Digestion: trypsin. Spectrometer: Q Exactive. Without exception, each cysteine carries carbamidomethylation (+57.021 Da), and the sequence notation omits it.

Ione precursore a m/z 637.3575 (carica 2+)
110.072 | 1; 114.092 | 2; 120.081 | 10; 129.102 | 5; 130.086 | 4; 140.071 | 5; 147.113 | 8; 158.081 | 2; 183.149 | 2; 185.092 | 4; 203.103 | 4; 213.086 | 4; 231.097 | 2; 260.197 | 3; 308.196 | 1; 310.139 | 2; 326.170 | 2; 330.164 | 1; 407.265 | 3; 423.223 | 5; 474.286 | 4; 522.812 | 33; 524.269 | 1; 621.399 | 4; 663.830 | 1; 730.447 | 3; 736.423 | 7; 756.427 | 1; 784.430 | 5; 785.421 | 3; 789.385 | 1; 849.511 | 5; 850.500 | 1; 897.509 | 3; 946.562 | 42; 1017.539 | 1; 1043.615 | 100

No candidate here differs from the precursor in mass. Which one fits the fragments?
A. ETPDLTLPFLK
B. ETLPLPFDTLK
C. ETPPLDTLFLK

The answer is C.

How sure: 99%
Assignments: Imm-F = 120.081, y1-H2O = 129.102, y1-NH3 = 130.086, y1 = 147.113, a2 = 203.103, b2-H2O = 213.086, b2 = 231.097, y2 = 260.197, internal-PPL = 308.196, b3-H2O = 310.139, internal-PLD = 326.170, internal-LDT = 330.164, y3 = 407.265, internal-PPLD = 423.223, internal-PPLDT = 524.269, y5 = 621.399, y6 = 736.423, y7 = 849.511, y8 = 946.562, y9 = 1043.615